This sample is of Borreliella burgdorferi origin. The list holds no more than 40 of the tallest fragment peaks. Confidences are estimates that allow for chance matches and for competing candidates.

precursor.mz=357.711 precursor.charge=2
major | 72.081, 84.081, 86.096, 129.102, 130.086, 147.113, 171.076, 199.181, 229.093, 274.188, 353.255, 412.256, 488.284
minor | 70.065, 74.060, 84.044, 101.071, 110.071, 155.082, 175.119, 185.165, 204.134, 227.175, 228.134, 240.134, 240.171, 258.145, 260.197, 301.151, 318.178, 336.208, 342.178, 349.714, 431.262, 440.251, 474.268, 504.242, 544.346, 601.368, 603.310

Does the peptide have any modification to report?
Yes, as follows: acetylation on the N-terminus.

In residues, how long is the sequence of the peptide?
It contains 7 residues.

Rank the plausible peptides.
[Acetyl]-AGIVNAK (confidence 0.99)

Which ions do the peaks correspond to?
72.081,V immonium
84.081,K-NH3 immonium
86.096,L/I immonium
129.102,y1-H2O
130.086,y1-NH3
147.113,y1
171.076,b2
431.262,y4
544.346,y5
601.368,y6

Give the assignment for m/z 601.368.
The signal at m/z 601.368 is annotated y6: the last 6 residues (GIVNAK), charge 1+.

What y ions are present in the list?
y1, y4, y5 and y6.